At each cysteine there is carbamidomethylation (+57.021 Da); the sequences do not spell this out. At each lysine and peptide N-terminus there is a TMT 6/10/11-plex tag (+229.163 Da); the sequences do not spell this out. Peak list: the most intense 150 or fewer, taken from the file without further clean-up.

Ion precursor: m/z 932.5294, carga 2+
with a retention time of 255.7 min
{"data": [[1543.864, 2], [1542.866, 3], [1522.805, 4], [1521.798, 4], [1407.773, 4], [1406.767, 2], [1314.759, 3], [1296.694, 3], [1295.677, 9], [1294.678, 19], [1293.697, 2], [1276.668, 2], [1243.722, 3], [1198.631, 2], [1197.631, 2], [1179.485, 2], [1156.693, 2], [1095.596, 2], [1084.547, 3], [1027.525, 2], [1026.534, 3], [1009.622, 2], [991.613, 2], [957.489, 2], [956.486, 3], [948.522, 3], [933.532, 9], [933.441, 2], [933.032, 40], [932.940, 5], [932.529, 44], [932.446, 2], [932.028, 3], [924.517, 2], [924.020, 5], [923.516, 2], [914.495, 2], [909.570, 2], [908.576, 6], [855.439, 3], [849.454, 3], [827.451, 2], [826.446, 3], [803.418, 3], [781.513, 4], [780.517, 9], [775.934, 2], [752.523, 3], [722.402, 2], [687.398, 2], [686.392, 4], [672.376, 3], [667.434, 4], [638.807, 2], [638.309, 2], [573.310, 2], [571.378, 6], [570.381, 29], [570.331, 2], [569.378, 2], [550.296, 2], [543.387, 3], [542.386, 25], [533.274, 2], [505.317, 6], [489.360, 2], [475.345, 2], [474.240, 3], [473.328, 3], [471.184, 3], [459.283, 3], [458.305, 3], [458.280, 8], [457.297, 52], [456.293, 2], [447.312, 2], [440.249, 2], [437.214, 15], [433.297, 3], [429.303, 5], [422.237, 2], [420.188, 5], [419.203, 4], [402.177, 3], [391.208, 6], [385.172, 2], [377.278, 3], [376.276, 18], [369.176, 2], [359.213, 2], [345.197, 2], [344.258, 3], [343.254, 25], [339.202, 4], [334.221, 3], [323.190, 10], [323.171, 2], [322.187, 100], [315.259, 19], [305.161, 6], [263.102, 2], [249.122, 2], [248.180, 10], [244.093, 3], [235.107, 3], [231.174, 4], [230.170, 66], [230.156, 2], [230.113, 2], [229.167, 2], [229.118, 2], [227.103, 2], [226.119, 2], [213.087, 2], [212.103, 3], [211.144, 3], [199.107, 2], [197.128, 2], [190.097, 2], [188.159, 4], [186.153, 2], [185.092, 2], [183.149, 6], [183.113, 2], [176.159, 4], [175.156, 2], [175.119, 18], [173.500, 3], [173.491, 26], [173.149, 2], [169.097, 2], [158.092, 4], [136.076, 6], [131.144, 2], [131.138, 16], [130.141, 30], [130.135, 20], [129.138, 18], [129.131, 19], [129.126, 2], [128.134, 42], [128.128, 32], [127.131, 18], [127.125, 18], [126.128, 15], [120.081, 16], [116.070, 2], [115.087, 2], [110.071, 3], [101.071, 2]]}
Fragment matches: 175.119 y1, 322.187 y2, 437.214 y3, 550.296 y4, 855.439 y7, 956.486 y8, 1084.547 y9, 1197.631 y10, 1294.678 y11, 1407.773 y12, 1521.798 y13, 343.254 b1, 457.297 b2, 570.381 b3, 667.434 b4, 780.517 b5, 908.576 b6, 1009.622 b7, 1156.693 b8, 1243.722 b9, 1314.759 b10, 1542.866 b12, 158.092 y1-17, 305.161 y2-17, 419.203 y3-18, 420.188 y3-17, 533.274 y4-17, 1276.668 y11-18, 991.613 b7-18, 315.259 a1, 429.303 a2, 542.386 a3, 752.523 a5, 923.516 precursor-18(2+), 924.020 precursor-17(2+), 932.529 precursor(2+), 183.149 int. LP-28, 211.144 int. LP, 212.103 int. QT-18, 229.118 int. LN[Deamidated], 230.113 int. QT, 235.107 int. FS, 249.122 int. TF, 263.102 int. N[Deamidated]F, 339.202 int. PIQ, 440.249 int. PIQT, 101.071 imm Q, 120.081 imm F, 230.170 cleaved tag, 126.128 reporter, 127.125 reporter, 127.131 reporter, 128.128 reporter, 128.134 reporter, 129.126 reporter, 129.131 reporter, 129.138 reporter, 130.135 reporter, 130.141 reporter, 131.138 reporter, 131.144 reporter, 231.174 cleaved tag 13C, 323.190 y2 13C, 344.258 b1 13C, 458.305 b2 13C, 543.387 a3 13C, 781.513 b5 13C, 924.517 precursor-17(2+) 13C, 933.032 precursor(2+) 13C, 933.532 precursor(2+) 13C2, 957.489 y8 13C, 1198.631 y10 13C, 1295.677 y11 13C, 1522.805 y13 13C, 1543.864 b12 13C
Peptide matches:
1. INLPIQTFSALN[Deamidated]FR - very high, 99%
PTMs: deamidation on N12 | Error: -0.8 ppm | Intensity explained: 78% | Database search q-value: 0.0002 | Order not shown by the fragments: none

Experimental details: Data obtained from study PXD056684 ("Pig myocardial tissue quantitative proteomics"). The sample was prepared from Sus scrofa domesticus. Sample details: strain: Large White; material: myocardial tissue. The enzyme used for digestion was trypsin. Setup: Orbitrap Fusion, HCD.